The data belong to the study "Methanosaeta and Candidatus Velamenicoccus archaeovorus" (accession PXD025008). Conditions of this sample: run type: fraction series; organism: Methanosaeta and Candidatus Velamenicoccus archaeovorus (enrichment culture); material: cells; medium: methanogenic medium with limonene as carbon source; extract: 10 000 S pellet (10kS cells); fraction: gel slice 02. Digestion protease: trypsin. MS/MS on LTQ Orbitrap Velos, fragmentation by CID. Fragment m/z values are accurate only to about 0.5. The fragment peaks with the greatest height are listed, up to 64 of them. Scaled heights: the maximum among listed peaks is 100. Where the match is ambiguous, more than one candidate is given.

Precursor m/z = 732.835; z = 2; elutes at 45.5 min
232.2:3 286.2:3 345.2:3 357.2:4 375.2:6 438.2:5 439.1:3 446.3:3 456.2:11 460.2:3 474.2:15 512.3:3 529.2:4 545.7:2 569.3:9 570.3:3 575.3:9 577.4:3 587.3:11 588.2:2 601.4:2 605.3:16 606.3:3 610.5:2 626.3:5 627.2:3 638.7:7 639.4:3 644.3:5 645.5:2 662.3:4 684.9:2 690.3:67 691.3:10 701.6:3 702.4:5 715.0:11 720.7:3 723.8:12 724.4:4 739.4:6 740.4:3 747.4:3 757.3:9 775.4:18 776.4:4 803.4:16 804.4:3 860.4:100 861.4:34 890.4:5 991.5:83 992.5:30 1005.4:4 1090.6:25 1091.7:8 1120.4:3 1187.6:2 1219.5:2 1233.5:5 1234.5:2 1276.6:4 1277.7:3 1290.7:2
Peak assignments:
ion	m/z
y8	860.4
y9	991.5
y6	690.3
y8 iso1	861.4
y9 iso1	992.5
y10	1090.6
b8	775.4
b6	605.3
y7	803.4
b5	474.2
prec-H2O++	723.8
b6-H2O	587.3
b5-H2O	456.2
y6 iso1	691.3
y5	575.3
b8-H2O	757.3
y10 iso1	1091.7
b4	375.2
b7-H2O	644.3
b9	890.4
b12	1233.5
b4-H2O	357.2
b8 iso1	776.4
b10	1005.4
y12	1276.6
b7	662.3
b6 iso1	606.3
b11	1120.4
y3	345.2
y12 iso1	1277.7
a6	577.4
a8	747.4
y7 iso1	804.4
y4	460.2
a5	446.3
y2	232.2
y11++	610.5
b7-H2O iso1	645.5
y11	1219.5
b13	1290.7
b12 iso1	1234.5
Best match: STGEVMGIDDDLGR (prob. 99%)
PTMs: none; Monoisotopic mass: 1463.6562 Da; Intensity explained: 86%; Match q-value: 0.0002; Measured neutral mass: 1463.655 Da